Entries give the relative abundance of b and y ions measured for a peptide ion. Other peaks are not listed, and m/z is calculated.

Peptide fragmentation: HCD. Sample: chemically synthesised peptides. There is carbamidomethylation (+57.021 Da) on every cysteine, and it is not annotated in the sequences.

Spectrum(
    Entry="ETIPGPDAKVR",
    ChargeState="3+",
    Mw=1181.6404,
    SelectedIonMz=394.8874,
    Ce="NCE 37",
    data={742.421: (999, "y7"), 175.119: (919, "y1"), 473.319: (669, "y4"), 588.346: (559, "y5"), 371.714: (460, "y7++"), 343.203: (430, "y6++"), 685.399: (400, "y6"), 274.187: (220, "y2"), 420.240: (200, "y8++"), 402.282: (180, "y3"), 237.163: (150, "y4++"), 839.473: (120, "y8"), 231.098: (110, "b2"), 476.782: (80, "y9++"), 294.677: (40, "y5++")}
)

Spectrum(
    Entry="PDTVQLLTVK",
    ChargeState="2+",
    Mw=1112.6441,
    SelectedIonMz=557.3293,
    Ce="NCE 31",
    data={1016.599: (999, "y9"), 901.572: (979, "y8"), 213.087: (919, "b2"), 701.456: (749, "y6"), 314.135: (539, "b3"), 347.229: (430, "y3"), 147.113: (400, "y1"), 800.524: (400, "y7"), 573.397: (310, "y5"), 654.346: (240, "b6"), 460.313: (230, "y4"), 246.181: (200, "y2"), 541.262: (160, "b5"), 413.203: (140, "b4"), 767.430: (80, "b7"), 868.477: (50, "b8"), 451.289: (20, "y8++")}
)

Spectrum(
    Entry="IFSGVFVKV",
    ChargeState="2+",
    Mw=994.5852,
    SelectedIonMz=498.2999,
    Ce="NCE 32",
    data={735.440: (999, "y7"), 246.181: (729, "y2"), 882.508: (460, "y8"), 261.160: (430, "b2"), 345.250: (270, "y3"), 492.318: (270, "y4"), 648.408: (160, "y6"), 348.192: (40, "b3"), 118.086: (30, "y1"), 504.282: (30, "b5"), 441.758: (20, "y8++"), 651.350: (20, "b6")}
)

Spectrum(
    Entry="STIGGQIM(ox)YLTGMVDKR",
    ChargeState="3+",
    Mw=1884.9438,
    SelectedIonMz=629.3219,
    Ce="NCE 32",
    data={792.897: (999, "y14++"), 806.419: (659, "y7"), 303.214: (619, "y2"), 189.087: (440, "b2"), 705.371: (350, "y6"), 849.439: (350, "y15++"), 919.503: (280, "y8"), 1082.566: (270, "y9"), 175.119: (250, "y1"), 671.846: (200, "y11++"), 764.387: (200, "y13++"), 615.305: (180, "y10++"), 1229.602: (170, "y10"), 517.309: (160, "y4"), 418.241: (110, "y3"), 403.713: (60, "y7++"), 648.350: (60, "y5"), 353.189: (40, "y6++"), 359.193: (40, "b4"), 541.787: (40, "y9++"), 735.876: (40, "y12++"), 657.357: (30, "b7"), 804.392: (30, "b8"), 1342.686: (30, "y11"), 152.111: (20, "y2++"), 544.273: (20, "b6"), 460.255: (10, "y8++")}
)

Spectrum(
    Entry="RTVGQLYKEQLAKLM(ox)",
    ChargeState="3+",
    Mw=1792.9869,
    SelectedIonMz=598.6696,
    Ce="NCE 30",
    data={818.452: (999, "b7"), 655.389: (837, "b6"), 538.298: (594, "b9++"), 542.305: (567, "b5"), 166.053: (486, "y1"), 478.269: (486, "y4"), 848.455: (459, "y7"), 279.137: (432, "y2"), 758.436: (405, "b13++"), 819.450: (405, "y14++"), 591.353: (351, "y5"), 488.778: (324, "y8++"), 407.232: (270, "y3"), 719.412: (270, "y6"), 814.978: (270, "b14++"), 602.328: (243, "b10++"), 694.388: (243, "b12++"), 570.310: (216, "y9++"), 946.547: (189, "b8"), 976.550: (189, "y8"), 658.870: (162, "b11++"), 271.656: (81, "b5++"), 328.198: (81, "b6++"), 357.224: (81, "b3"), 414.246: (81, "b4"), 1075.589: (54, "b9"), 1139.613: (54, "y9"), 473.777: (27, "b8++")}
)

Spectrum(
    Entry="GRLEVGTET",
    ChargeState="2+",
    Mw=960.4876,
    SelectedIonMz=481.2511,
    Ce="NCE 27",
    data={842.437: (999, "b8"), 713.394: (759, "b7"), 120.066: (629, "y1"), 555.325: (370, "b5"), 612.346: (320, "b6"), 456.257: (230, "b4"), 249.108: (80, "y2"), 357.201: (60, "b7++"), 214.130: (30, "b2"), 421.722: (30, "b8++"), 306.677: (20, "b6++"), 327.214: (20, "b3"), 350.156: (20, "y3"), 407.177: (20, "y4"), 506.246: (20, "y5")}
)

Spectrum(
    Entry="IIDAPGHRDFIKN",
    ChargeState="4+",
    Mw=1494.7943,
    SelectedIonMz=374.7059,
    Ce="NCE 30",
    data={542.288: (999, "y9++"), 361.861: (869, "y9+++"), 261.156: (509, "y2"), 635.320: (350, "y11++"), 133.061: (340, "y1"), 493.762: (340, "y8++"), 577.807: (300, "y10++"), 465.251: (130, "y7++"), 227.175: (100, "b2"), 636.335: (90, "y5"), 521.308: (80, "y4"), 986.517: (70, "y8"), 342.202: (60, "b3"), 385.540: (50, "y10+++"), 1083.569: (50, "y9"), 310.503: (30, "y7+++"), 413.239: (30, "b4"), 792.436: (30, "y6"), 929.495: (30, "y7"), 396.722: (20, "y6++"), 423.883: (10, "y11+++"), 461.577: (10, "y12+++")}
)